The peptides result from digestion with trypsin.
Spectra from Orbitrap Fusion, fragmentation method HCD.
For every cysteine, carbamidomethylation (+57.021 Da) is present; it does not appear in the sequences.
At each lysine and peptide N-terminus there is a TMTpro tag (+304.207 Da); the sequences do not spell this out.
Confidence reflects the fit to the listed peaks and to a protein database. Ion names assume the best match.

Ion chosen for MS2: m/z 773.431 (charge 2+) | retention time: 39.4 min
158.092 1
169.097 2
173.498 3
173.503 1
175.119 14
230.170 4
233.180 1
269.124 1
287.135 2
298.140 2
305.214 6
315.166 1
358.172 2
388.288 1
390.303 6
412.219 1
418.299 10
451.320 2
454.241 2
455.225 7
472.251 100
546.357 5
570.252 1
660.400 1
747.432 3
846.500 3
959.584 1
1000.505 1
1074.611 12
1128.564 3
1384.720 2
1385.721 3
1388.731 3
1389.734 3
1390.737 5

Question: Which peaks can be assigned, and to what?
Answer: [(472.251, "y4"), (175.119, "y1"), (1074.611, "b8"), (418.299, "b1"), (455.225, "y4-NH3"), (305.214, "whole tag"), (390.303, "a1"), (546.357, "b2"), (747.432, "b5"), (846.500, "b6"), (1128.564, "y11"), (298.140, "int. PAE"), (454.241, "y4-H2O"), (287.135, "y2-NH3"), (358.172, "y3-NH3"), (169.097, "int. PA"), (660.400, "b4"), (1000.505, "y10"), (959.584, "b7"), (158.092, "y1-NH3"), (570.252, "y5-NH3")]

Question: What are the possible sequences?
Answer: IQGGSVLDPAER
ID confidence: 99%
Runners-up: none found

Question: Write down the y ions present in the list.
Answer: y1, y4, y10 and y11.